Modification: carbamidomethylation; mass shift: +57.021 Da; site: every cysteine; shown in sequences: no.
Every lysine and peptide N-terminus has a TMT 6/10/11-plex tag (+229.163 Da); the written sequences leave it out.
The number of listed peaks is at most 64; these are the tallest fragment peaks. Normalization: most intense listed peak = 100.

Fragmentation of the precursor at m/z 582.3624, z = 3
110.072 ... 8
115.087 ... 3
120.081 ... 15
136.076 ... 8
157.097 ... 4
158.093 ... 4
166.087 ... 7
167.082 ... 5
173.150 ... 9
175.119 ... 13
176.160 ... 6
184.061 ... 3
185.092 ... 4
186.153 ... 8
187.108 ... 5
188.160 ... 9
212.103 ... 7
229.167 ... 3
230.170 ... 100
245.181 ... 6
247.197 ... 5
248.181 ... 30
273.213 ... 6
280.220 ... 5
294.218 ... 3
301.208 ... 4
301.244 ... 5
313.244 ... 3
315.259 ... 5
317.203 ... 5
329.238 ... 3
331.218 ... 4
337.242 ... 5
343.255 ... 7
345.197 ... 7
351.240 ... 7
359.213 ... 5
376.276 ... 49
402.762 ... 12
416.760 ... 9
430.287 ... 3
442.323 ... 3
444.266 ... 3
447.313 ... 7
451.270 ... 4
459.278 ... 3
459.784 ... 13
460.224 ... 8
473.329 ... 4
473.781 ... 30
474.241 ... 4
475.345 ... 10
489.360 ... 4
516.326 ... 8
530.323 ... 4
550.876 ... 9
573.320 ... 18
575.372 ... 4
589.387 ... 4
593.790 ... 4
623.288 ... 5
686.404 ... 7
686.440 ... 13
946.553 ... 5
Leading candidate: KNMNLPNVK (99%)
Modifications: only the fixed ones; Formula: C69[13C]12H140N17[15N]3O19S; Calculated mass: 1744.0638 Da; Precursor error: +0.9 ppm; Bond coverage: 8 of 8; Observed mass: 1744.065 Da; Order not fixed by the main ion series: none
What each peak is: 230.170: tag ion; 376.276: y1; 473.781: b4++; 686.440: y4; 475.345: y2; 416.760: b3++; 351.240: b2++; 946.553: b4; 589.387: y3; 530.323: b5++; 294.218: b1++

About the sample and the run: The sample was obtained from Emiliania huxleyi. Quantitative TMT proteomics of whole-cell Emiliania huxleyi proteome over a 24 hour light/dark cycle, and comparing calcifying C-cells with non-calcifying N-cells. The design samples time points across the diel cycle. Proteins were digested with trypsin. Instrument: Q Exactive HF (fragmentation by HCD).